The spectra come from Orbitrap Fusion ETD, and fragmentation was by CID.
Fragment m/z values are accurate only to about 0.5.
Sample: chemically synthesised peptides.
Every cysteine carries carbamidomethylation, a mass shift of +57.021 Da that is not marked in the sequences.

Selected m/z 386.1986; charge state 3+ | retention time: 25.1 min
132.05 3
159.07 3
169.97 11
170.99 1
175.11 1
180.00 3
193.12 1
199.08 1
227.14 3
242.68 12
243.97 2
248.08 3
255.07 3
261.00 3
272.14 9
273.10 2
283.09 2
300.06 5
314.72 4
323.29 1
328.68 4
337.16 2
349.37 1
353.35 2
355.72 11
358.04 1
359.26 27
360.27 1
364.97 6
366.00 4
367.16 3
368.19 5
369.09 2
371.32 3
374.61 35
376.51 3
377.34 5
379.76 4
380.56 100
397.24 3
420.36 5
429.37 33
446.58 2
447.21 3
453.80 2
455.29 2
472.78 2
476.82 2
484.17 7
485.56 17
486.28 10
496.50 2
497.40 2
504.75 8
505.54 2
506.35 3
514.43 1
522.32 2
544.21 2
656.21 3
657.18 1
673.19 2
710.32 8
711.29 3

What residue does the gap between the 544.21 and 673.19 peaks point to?
A residue mass of 129.04, that of glutamate (E), matches the observed gap of 128.98.

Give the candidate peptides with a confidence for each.
WLM(ox)PEVHTK [99%]

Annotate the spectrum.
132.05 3 ?
159.07 3 ?
169.97 11 ?
170.99 1 ?
175.11 1 ?
180.00 3 ?
193.12 1 ?
199.08 1 ?
227.14 3 ?
242.68 12 y(4)++
243.97 2 ?
248.08 3 y(2)+
255.07 3 ?
261.00 3 ?
272.14 9 a(2)+
273.10 2 ?
283.09 2 ?
300.06 5 b(2)+
314.72 4 ?
323.29 1 ?
328.68 4 ?
337.16 2 ?
349.37 1 ?
353.35 2 ?
355.72 11 y(6)++
358.04 1 ?
359.26 27 ?
360.27 1 ?
364.97 6 ?
366.00 4 ?
367.16 3 ?
368.19 5 ?
369.09 2 ?
371.32 3 ?
374.61 35 ?
376.51 3 ?
377.34 5 ?
379.76 4 ?
380.56 100 precursor-H2O+++
397.24 3 ?
420.36 5 ?
429.37 33 y(7)++
446.58 2 ?
447.21 3 b(3)+
453.80 2 ?
455.29 2 b(7)++
472.78 2 ?
476.82 2 ?
484.17 7 y(4)+
485.56 17 y(8)++
486.28 10 ?
496.50 2 ?
497.40 2 ?
504.75 8 ?
505.54 2 ?
506.35 3 ?
514.43 1 ?
522.32 2 ?
544.21 2 b(4)+
656.21 3 ?
657.18 1 ?
673.19 2 b(5)+
710.32 8 y(6)+
711.29 3 y(6)+ isotope

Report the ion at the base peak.
The peak at m/z 380.56 is assigned to precursor-H2O+++, which represents the whole peptide after loss of water.

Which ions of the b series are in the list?
b2, b3, b4, b5 and b7.

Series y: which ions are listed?
y2, y4, y6, y7 and y8.